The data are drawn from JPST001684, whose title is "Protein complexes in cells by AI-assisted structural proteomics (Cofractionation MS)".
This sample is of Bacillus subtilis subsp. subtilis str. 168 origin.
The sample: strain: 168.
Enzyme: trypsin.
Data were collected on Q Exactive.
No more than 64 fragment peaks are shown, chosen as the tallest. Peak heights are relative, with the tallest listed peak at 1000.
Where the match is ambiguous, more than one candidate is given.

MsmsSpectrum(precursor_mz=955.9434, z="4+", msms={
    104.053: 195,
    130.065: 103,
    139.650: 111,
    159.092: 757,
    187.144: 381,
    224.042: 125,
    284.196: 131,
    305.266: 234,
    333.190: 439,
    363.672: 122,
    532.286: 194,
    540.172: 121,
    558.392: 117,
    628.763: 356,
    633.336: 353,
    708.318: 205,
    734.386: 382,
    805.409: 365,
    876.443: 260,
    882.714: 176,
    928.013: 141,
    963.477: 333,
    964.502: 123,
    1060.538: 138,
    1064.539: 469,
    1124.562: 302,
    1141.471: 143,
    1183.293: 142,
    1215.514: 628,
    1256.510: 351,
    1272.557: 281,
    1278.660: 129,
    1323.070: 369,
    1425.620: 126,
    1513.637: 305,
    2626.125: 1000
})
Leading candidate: IGETHEGASQMDWMEQEQERGITITSAATTAQWK [0.90]
Mods: none | Formula: C161H250N46O58S2 | Mass error: -0.6 ppm | Matched intensity: 64% | Protein: Elongation factor G (fusA, P80868) | Species: Bacillus subtilis | Measured neutral mass: 3819.744 Da | Residues the ladder does not order: I1-D12, W13-M14, E15-G21, T23-I24, A31-Q32, W33-K34
Ion assignments: 104.053 -> M immonium; 159.092 -> W immonium; 333.190 -> y2; 532.286 -> y4; 628.763 -> b12^2+; 633.336 -> y5; 734.386 -> y6; 805.409 -> y7; 876.443 -> y8; 963.477 -> y9; 1064.539 -> y10; 1124.562 -> y20^2+; 1215.514 -> b21^2+; 1256.510 -> b12; 1278.660 -> y12; 2626.125 -> b23-18